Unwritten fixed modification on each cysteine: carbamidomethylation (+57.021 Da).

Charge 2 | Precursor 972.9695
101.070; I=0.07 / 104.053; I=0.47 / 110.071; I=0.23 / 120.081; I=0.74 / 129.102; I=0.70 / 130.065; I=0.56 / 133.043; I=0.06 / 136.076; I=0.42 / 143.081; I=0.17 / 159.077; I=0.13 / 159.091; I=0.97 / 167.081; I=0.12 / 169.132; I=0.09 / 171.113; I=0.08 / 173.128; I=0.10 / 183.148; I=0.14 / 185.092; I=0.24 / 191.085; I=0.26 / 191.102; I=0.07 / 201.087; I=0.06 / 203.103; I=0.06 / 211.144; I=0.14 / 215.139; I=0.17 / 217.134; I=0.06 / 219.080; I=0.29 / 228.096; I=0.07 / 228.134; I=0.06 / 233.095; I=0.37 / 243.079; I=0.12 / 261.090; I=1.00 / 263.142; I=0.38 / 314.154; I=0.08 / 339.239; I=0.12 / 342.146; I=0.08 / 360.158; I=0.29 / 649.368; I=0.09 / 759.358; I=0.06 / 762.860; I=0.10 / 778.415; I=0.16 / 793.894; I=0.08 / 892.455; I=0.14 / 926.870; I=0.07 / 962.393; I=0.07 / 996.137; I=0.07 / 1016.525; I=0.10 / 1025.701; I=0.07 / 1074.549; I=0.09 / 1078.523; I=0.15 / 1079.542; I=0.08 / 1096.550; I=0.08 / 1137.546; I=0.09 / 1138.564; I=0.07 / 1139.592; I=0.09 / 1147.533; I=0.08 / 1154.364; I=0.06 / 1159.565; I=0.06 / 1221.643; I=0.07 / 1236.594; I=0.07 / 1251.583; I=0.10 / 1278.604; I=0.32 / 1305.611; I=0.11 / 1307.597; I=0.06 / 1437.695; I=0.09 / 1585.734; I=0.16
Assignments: [(104.053, "imm M"), (120.081, "imm F"), (136.076, "imm Y"), (159.077, "int(SA)"), (159.091, "imm W"), (183.148, "int(PL-CO)"), (191.085, "int(SM-CO)"), (211.144, "int(PL)"), (219.080, "int(SM)"), (233.095, "a2"), (243.079, "b2-H2O"), (261.090, "b2"), (263.142, "y2"), (339.239, "int(PLK)"), (342.146, "b3-H2O"), (360.158, "b3"), (649.368, "int(PLKYF)"), (762.860, "b12++"), (778.415, "int(PLKYFE)"), (1137.546, "b9"), (1251.583, "b10"), (1437.695, "b11")]
Leading candidate: EMVPLKYFENWSASMI, probable, 90%
PTMs: none
Formula: C90H133N19O25S2

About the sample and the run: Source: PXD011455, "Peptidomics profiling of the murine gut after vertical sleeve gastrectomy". The sample derives from Mus musculus. The samples were not digested with a protease. The spectra were recorded on Q Exactive.